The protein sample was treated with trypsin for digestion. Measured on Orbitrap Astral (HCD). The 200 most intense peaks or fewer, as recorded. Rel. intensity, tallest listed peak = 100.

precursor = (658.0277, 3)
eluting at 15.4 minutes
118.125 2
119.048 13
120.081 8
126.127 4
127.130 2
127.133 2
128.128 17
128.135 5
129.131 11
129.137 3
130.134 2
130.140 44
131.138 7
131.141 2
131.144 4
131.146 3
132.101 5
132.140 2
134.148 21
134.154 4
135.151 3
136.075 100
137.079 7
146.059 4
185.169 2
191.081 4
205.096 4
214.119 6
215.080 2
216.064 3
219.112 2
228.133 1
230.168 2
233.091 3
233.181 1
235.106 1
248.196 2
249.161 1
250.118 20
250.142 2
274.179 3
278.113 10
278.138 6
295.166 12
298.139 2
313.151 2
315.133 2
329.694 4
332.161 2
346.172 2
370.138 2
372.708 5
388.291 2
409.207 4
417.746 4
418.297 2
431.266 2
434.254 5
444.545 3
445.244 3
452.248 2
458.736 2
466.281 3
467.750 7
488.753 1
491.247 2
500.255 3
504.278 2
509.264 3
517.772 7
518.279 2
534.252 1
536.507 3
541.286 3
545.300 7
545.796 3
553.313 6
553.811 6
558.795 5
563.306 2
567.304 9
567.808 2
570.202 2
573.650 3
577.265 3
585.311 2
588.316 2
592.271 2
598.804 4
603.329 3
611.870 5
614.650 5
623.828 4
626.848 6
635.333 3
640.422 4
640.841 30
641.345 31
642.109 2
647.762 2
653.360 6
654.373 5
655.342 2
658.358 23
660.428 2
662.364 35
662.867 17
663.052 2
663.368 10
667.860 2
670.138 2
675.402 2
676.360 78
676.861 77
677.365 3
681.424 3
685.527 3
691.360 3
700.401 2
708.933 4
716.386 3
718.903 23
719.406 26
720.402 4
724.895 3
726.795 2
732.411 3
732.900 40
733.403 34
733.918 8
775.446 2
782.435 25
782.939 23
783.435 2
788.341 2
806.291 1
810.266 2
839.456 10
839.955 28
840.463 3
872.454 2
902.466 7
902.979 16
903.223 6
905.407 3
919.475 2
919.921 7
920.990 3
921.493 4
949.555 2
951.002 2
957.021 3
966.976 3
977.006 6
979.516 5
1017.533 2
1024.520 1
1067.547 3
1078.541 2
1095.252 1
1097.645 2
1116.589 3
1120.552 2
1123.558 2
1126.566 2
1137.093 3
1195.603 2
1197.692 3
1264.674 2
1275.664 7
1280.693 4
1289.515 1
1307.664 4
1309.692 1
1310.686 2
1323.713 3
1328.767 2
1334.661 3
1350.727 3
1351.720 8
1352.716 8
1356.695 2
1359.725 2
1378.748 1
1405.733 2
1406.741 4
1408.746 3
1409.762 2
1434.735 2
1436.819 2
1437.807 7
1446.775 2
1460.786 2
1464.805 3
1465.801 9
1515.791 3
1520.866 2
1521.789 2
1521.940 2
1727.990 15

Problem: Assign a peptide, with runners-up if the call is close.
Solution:
  [TMTpro]-ELDRDTVFALVNYI (99%)

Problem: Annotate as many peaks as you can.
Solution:
  120.081 imm(F)
  126.127 reporter
  127.130 reporter
  127.133 reporter
  128.128 reporter
  128.135 reporter
  129.131 reporter
  129.137 reporter
  130.134 reporter
  130.140 reporter
  131.138 reporter
  131.141 reporter
  131.144 reporter
  131.146 reporter
  132.140 reporter
  134.148 reporter
  134.154 reporter
  135.151 reporter
  136.075 imm(Y)
  137.079 imm(Y) iso1
  214.119 int VN
  219.112 int FA
  250.118 int NY-CO
  278.113 int NY
  295.166 y2
  409.207 y3
  431.266 int VFAL
  434.254 b1
  458.736 b5-NH3++
  491.247 y4-NH3
  509.264 b6-NH3++
  517.772 b6++
  558.795 b7-NH3++
  567.304 b7++
  567.808 b7++ iso1
  640.841 b8++
  641.345 b8++ iso1
  662.364 b3
  663.368 b3 iso1
  676.360 b9++
  676.861 b9++ iso1
  677.365 b9++ iso2
  732.900 b10++
  733.403 b10++ iso1
  782.435 b11++
  782.939 b11++ iso1
  783.435 b11++ iso2
  839.456 y7
  840.463 y7 iso1
  920.990 b13++
  921.493 y8-NH3
  1116.589 b7-NH3
  1280.693 b8
  1310.686 y11
  1323.713 a9
  1351.720 b9
  1352.716 b9 iso1
  1446.775 b10-H2O
  1464.805 b10
  1521.789 y13-NH3

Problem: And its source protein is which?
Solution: Alpha-1-antitrypsin (SERPINA1, P01009), residues 199 to 212.

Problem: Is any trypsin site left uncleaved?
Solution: The missed-cleavage count is 1, with no cut after R4.

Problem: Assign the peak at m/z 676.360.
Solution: That's b9++ at m/z 676.360, in other words the first 9 residues (ELDRDTVFA), charge 2+.